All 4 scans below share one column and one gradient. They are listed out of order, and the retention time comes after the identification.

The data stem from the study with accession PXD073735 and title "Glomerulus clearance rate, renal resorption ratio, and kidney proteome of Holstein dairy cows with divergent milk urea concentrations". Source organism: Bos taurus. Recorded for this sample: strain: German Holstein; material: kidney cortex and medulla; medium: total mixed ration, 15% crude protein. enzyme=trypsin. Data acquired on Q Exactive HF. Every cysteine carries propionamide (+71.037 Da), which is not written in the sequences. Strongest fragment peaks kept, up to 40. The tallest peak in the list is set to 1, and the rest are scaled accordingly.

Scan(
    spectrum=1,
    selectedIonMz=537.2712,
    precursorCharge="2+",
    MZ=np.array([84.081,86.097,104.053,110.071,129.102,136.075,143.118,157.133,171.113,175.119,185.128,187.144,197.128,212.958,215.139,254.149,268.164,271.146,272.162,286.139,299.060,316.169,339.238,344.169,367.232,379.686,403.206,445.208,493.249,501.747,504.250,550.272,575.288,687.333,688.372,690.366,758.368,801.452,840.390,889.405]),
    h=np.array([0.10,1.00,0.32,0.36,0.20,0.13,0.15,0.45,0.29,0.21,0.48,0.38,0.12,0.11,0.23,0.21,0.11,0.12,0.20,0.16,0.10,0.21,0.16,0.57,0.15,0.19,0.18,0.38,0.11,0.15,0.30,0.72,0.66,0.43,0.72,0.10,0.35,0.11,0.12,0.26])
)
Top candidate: ALMAHGFGNR
How sure: 99%
Also possible: nothing close
Fragment matches: 86.10 is imm L/I, 104.05 is imm M, 110.07 is imm H, 157.13 is a2, 175.12 is y1, 185.13 is b2, 316.17 is b3, 344.17 is y6^2+, 379.69 is y7^2+, 445.21 is y8^2+, 493.25 is y4, 501.75 is y9^2+, 550.27 is y5, 687.33 is y6, 758.37 is y7, 889.41 is y8
Eluted at 32.3 min

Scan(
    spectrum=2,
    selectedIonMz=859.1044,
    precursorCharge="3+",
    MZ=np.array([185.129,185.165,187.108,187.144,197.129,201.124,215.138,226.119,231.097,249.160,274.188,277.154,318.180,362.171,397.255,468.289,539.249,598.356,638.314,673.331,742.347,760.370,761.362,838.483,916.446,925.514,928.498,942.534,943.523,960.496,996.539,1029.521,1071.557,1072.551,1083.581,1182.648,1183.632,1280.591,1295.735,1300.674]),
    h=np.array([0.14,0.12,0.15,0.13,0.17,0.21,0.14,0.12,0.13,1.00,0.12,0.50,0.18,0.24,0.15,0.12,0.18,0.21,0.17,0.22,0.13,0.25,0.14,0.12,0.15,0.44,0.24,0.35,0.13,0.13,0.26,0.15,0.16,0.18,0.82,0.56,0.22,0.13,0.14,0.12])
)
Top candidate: YIFDVLDQDGNIVSASEIQAHLK
How sure: 99%
Also possible: nothing close
Fragment matches: 187.11 is int VS, 249.16 is a2, 277.15 is b2, 362.17 is int FDV, 397.26 is y3, 468.29 is y4, 539.25 is b4, 638.31 is b5, 838.48 is y7, 925.51 is y8, 960.50 is y18-H2O^2+, 996.54 is y9, 1083.58 is y10, 1182.65 is y11, 1280.59 is b11, 1295.74 is y12
Eluted at 80.3 min

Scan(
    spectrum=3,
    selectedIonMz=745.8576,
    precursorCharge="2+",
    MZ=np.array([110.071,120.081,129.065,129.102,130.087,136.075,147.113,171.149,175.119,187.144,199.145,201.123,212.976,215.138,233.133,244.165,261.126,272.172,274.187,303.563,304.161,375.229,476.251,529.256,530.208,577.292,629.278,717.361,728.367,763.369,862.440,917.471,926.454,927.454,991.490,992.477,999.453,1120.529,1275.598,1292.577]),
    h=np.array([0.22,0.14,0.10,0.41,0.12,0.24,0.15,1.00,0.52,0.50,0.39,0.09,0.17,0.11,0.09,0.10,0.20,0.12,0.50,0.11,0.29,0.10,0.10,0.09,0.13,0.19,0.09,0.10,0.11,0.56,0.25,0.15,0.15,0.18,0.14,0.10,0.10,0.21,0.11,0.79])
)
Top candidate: VVGDEEVWTSDVR
How sure: 99%
Also possible: nothing close
Fragment matches: 171.15 is a2, 175.12 is y1, 199.15 is b2, 274.19 is y2, 476.25 is y4, 577.29 is y5, 629.28 is b6, 763.37 is y6, 862.44 is y7, 991.49 is y8, 1120.53 is y9, 1292.58 is y11
Eluted at 50.1 min

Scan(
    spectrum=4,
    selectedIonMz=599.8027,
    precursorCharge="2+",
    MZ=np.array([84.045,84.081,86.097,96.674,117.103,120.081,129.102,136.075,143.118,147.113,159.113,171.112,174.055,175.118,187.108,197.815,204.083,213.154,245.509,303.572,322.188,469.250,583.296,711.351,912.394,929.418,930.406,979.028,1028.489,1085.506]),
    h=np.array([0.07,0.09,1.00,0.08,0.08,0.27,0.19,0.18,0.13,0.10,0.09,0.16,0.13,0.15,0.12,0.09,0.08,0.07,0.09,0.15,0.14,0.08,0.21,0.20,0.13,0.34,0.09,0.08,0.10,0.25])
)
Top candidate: LGVW[+31.9898]QNFFR
How sure: 90%
Also possible: nothing close
Fragment matches: 84.05 is imm Q-NH3, 86.10 is imm L/I, 120.08 is imm F, 143.12 is a2, 171.11 is b2, 175.12 is y1, 322.19 is y2, 469.25 is y3, 583.30 is y4, 711.35 is y5, 912.39 is y6-NH3, 929.42 is y6, 1028.49 is y7, 1085.51 is y8
Eluted at 65.5 min